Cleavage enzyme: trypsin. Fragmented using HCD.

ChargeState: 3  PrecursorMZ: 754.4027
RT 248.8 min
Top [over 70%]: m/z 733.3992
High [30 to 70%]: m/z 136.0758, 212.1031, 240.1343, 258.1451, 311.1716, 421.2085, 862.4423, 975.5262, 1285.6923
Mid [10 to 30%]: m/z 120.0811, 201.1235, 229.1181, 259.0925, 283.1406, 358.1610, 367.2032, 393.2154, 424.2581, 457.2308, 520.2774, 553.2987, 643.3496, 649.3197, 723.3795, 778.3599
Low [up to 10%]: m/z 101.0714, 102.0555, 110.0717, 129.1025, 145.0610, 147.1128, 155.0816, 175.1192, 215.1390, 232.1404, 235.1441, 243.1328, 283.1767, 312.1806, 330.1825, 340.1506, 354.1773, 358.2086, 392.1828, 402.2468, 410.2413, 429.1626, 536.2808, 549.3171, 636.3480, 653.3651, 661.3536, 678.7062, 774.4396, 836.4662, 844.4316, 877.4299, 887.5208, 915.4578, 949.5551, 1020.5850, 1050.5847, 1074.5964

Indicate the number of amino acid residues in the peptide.
A total of 20 residues.

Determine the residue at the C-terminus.
Arginine (R)

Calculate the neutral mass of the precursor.
Evaluating 3 × (m/z − 1.00728) gives 2260.186 Da.

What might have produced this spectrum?
[Carbamyl]-TLYVEEVVPNVIEPSFGLGR
Reliability: 0.99

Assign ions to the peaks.
102.0555 immonium E
120.0811 immonium F
136.0758 immonium Y
145.0610 b1
175.1192 y1
201.1235 int VE-CO
212.1031 int PN
215.1390 int IE-CO
229.1181 int VE
232.1404 y2
240.1343 b2-H2O
243.1328 int IE
258.1451 b2
259.0925 int EE
311.1716 int VPN
340.1506 int VEE-H2O
358.1610 int VEE
367.2032 y7++
392.1828 int YVE
393.2154 a3
402.2468 y4
410.2413 int VVPN
421.2085 b3
424.2581 int PNVI
457.2308 int VEEV
520.2774 b4
549.3171 y5
553.2987 int PNVIE
636.3480 y6
643.3496 y12++
649.3197 b5
733.3992 y7
778.3599 b6
844.4316 y8-H2O
862.4423 y8
877.4299 b7
975.5262 y9
1074.5964 y10
1285.6923 y12

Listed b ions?
b1, b2, b3, b4, b5, b6 and b7.